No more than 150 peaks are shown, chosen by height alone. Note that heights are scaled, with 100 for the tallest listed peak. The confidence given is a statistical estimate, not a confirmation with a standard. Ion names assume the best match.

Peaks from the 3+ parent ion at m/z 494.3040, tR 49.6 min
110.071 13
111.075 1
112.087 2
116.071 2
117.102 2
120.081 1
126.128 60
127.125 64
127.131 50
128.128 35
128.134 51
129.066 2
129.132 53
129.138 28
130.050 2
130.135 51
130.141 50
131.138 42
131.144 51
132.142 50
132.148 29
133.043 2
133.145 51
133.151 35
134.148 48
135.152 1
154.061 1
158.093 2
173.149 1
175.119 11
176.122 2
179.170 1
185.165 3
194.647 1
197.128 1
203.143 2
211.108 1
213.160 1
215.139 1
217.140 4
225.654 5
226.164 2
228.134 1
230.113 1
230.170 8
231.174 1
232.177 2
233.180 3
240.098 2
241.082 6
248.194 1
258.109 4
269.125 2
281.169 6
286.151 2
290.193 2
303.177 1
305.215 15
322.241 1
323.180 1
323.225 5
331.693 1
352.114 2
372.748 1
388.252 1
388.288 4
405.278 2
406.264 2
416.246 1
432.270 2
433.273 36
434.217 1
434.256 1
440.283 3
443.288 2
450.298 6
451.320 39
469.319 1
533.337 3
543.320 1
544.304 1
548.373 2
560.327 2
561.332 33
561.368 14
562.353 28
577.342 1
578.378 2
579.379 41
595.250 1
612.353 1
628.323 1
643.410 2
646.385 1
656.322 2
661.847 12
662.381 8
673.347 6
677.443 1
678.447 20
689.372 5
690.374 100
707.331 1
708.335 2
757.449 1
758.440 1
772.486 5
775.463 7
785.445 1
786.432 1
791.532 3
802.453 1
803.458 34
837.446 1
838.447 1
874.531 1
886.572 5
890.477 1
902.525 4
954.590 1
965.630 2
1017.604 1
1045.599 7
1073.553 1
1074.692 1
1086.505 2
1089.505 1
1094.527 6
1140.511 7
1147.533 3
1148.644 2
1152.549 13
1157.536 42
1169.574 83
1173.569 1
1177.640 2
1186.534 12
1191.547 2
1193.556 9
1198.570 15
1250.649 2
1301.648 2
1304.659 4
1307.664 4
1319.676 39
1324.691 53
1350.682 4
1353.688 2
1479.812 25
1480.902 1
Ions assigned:
- b3, 690.374
- reporter ion, 127.125
- reporter ion, 126.128
- reporter ion, 129.132
- reporter ion, 131.144
- reporter ion, 130.135
- reporter ion, 128.134
- reporter ion, 133.145
- reporter ion, 130.141
- reporter ion, 132.142
- reporter ion, 127.131
- reporter ion, 134.148
- reporter ion, 131.138
- y2, 579.379
- y1, 451.320
- b1, 433.273
- reporter ion, 128.128
- reporter ion, 133.151
- b4, 803.458
- b2, 561.332
- reporter ion, 132.148
- reporter ion, 129.138
- y2-NH3, 562.353
- y3, 678.447
- tag ion, 305.215
- y2-H2O, 561.368
- a3, 662.381
- a4, 775.463
- b3-NH3, 673.347
- int(QE), 258.109
- b5, 902.525
- y4, 791.532
- int(LV-CO), 185.165
- a2, 533.337
- a1, 405.278
- y2 2+, 290.193
- y1 2+, 226.164
- int(QE-H2O), 240.098
- b4-NH3, 786.432
- b2-NH3, 544.304
- b2-H2O, 543.320
- int(VQ), 228.134
- a5, 874.531
- prec, 1480.902
- int(LV), 213.160
- b4-H2O, 785.445
- int(QE-CO), 230.113
- reporter ion, 135.152
Proposed sequence: (+304.21)-QQELVQK(+304.21)
Probability correct: 99%
Other candidates: none close
Mass error: -0.3 ppm
Neutral mass: 1479.890 Da
Order not shown by the fragments: none

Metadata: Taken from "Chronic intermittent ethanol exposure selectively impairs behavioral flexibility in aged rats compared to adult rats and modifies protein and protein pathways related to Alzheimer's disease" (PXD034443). The origin of the sample is Rattus norvegicus. Recorded for this sample: material: hippocampus; time: young adult (8 weeks old at start); tmt mix: ethanol gavage and water gavage rats; fraction: 1. Peptides were produced with trypsin as the protease. The mass spectrometer was Q Exactive HF.